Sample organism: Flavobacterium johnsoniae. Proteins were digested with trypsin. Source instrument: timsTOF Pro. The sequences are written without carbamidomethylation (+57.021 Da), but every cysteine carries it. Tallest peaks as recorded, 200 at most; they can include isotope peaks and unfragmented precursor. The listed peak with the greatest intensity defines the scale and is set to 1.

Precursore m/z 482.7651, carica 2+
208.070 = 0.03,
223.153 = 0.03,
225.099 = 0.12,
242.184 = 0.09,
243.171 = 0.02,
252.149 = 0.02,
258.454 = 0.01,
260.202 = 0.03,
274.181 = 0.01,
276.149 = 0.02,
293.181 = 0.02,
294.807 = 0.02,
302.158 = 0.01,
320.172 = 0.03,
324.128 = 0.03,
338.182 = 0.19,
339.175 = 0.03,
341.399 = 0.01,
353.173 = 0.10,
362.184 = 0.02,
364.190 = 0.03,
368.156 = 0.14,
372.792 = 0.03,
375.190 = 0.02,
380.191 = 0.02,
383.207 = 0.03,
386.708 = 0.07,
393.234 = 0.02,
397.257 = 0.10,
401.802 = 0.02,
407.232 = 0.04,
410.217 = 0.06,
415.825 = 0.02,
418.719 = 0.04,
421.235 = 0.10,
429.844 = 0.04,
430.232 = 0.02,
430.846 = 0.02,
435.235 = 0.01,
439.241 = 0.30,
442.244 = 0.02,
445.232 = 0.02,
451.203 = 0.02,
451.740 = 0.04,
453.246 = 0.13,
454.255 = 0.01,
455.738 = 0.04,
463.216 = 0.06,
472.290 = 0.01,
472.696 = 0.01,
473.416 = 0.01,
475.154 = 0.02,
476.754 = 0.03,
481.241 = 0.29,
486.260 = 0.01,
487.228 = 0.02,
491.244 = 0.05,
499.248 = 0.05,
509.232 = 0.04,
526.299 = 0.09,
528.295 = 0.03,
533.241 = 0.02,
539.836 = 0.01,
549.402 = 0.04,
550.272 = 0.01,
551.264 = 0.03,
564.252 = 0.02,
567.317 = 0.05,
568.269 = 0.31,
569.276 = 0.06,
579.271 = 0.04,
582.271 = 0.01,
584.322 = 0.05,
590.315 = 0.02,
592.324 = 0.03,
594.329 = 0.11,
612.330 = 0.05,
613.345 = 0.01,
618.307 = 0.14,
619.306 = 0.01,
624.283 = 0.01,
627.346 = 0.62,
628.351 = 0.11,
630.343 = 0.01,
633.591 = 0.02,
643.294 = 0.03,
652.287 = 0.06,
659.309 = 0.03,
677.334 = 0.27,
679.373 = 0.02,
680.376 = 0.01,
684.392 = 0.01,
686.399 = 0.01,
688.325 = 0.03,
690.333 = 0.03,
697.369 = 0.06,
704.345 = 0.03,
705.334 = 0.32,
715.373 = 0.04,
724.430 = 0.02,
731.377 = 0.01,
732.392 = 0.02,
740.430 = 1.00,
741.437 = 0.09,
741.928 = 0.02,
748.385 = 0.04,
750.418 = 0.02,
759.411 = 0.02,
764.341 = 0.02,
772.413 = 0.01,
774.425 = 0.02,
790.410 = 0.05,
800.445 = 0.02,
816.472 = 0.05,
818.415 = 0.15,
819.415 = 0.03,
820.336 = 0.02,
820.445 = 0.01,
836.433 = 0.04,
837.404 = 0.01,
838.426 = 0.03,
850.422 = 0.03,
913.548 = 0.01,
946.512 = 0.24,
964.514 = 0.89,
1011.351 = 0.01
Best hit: SHLTEHLK - near certain
Theoretical neutral mass: 963.5138 Da
Mass error: +1.9 ppm
Intensity explained: 53%
Bonds covered: 7 of 7
From protein: Small ribosomal subunit protein uS15 (rpsO, A5FJZ2)
Residues: 36-43
Observed mass: 963.516 Da
Specificity: one end was not made by the enzyme
Marked peaks: 225.10 -> b2, 242.18 -> y2-H2O, 243.17 -> y2-NH3, 260.20 -> y2, 320.17 -> b3-H2O, 338.18 -> b3, 353.17 -> b6(2+), 362.18 -> internal EHL-H2O, 368.16 -> internal TEH, 380.19 -> internal EHL, 397.26 -> y3, 439.24 -> y7(2+), 481.24 -> internal HLTE, 526.30 -> y4, 550.27 -> b5-H2O, 568.27 -> b5, 569.28 -> b5 isotope, 627.35 -> y5, 628.35 -> y5 isotope, 677.33 -> a6, 705.33 -> b6, 740.43 -> y6, 741.44 -> y6 isotope, 818.42 -> b7, 819.42 -> b7 isotope